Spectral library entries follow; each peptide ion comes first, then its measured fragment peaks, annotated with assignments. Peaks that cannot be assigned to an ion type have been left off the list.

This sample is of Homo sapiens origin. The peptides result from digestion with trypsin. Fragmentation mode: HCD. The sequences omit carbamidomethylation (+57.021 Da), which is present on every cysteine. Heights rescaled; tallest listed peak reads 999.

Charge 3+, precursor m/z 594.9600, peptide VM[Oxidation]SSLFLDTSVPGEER
120.08 70 imm(F)
159.11 27 int(SV-CO)
173.13 65 int(SL-CO)
175.12 48 y1
187.11 22 int(SV)
201.12 107 int(SL)
229.12 63 int(LD)
233.17 32 int(LF-CO)
247.11 47 b2
261.16 68 int(LF)
294.14 187 y5++
304.16 89 y2
376.19 34 int(FLD)
461.27 57 int(SLFL)
490.23 64 y4
516.25 26 b5-H2O
534.26 56 b5
570.25 33 y5-NH3
587.28 999 y5
663.32 48 b6-H2O
681.33 132 b6
686.35 80 y6
773.38 79 y7
776.40 22 b7-H2O
794.42 50 b7
909.44 49 b8
971.45 21 y9-H2O
989.45 42 y9
Probability correct: 0.99